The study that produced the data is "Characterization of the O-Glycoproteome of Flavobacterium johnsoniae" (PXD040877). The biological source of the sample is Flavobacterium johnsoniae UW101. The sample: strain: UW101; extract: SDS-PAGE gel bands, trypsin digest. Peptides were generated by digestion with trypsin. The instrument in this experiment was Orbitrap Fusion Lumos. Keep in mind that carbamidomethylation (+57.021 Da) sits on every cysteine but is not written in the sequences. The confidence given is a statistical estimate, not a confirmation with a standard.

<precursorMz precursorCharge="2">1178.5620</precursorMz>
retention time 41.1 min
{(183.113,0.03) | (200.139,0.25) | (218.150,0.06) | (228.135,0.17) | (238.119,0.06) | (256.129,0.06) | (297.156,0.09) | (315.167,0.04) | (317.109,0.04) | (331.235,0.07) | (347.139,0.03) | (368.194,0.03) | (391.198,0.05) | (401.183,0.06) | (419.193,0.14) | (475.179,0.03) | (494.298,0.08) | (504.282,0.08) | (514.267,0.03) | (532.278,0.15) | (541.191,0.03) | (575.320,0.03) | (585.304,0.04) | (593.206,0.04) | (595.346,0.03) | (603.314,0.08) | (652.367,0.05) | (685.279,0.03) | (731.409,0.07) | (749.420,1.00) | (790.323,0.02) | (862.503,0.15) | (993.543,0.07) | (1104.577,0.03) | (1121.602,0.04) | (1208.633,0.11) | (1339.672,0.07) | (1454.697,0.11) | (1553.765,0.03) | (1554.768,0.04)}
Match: NISASNDTVDMSQMLPGTYIAK [99%]
Calculated mass: 2355.1086 Da
Error: +0.3 ppm
Backbone bonds with an ion: 15 of 21
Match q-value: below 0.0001
Organism: Flavobacterium johnsoniae
Observed mass: 2355.109 Da
Residues whose order the peaks leave open: N1-I2, A4-T8, A21-K22
Fragment ions:
- 200.139: a2
- 218.150: y2
- 228.135: b2
- 238.119: internal PGT-H2O
- 256.129: internal PGT
- 297.156: b3-H2O
- 315.167: b3
- 317.109: internal SND
- 331.235: y3
- 347.139: internal MSQ
- 368.194: b4-H2O
- 419.193: internal PGTY
- 494.298: y4
- 532.278: internal PGTYI
- 595.346: y5
- 603.314: internal PGTYIA
- 652.367: y6
- 685.279: b7-NH3
- 731.409: y7-H2O
- 749.420: y7
- 862.503: y8
- 993.543: y9
- 1104.577: y10-NH3
- 1121.602: y10
- 1208.633: y11
- 1339.672: y12
- 1454.697: y13
- 1553.765: y14
- 1554.768: y14 M+1